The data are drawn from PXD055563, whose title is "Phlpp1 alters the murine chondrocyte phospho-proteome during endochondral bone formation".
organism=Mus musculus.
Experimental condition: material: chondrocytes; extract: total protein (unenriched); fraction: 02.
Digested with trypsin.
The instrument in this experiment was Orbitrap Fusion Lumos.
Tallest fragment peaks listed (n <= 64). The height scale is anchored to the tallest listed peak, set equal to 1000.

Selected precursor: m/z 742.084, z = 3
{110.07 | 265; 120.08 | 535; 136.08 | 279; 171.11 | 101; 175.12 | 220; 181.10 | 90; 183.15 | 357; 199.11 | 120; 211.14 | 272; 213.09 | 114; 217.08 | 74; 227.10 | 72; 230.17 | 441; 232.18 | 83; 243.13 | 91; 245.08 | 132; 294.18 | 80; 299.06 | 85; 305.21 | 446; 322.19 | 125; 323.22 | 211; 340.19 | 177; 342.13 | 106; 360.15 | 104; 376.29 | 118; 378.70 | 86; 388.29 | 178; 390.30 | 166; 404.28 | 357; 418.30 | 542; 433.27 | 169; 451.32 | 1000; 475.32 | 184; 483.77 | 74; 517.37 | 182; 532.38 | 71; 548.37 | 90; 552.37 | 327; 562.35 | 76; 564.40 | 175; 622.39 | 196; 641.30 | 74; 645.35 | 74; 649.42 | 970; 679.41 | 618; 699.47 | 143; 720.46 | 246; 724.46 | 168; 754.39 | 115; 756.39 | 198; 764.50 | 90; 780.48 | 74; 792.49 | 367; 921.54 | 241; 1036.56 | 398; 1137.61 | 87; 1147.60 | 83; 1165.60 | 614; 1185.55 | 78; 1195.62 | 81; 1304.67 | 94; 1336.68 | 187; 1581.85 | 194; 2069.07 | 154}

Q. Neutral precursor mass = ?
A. 2223.230 Da, where the mass equals 3 times (m/z − 1.00728).

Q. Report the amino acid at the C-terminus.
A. K, that is, lysine.

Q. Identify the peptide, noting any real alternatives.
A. [TMTpro]-LGFGLEDEPLEAPTK[TMTpro]
Confidence: secure

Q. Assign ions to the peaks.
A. y1+ (451.32), y3+ (649.42), b4+ (679.41), b8+ (1165.60), b1+ (418.30), imm F (120.08), cleaved tag (305.21), b7+ (1036.56), b5+ (792.49), internal PL-CO (183.15), y2+ (552.37), internal PL (211.14), y4+ (720.46), b6+ (921.54), b3+ (622.39), b2+ (475.32), internal EPL (340.19), a1+ (390.30), internal ED (245.08), internal PT (199.11), internal DEP (342.13), internal GL (171.11), internal LE (243.13), a5+ (764.50), internal PT-H2O (181.10), a8+ (1137.61), b8-H2O+ (1147.60), internal ED-CO (217.08), internal EP (227.10)

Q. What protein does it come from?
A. Erlin-2 (Erlin2, Q8BFZ9), residues 324 to 338.

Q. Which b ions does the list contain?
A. b1, b2, b3, b4, b5, b6, b7 and b8.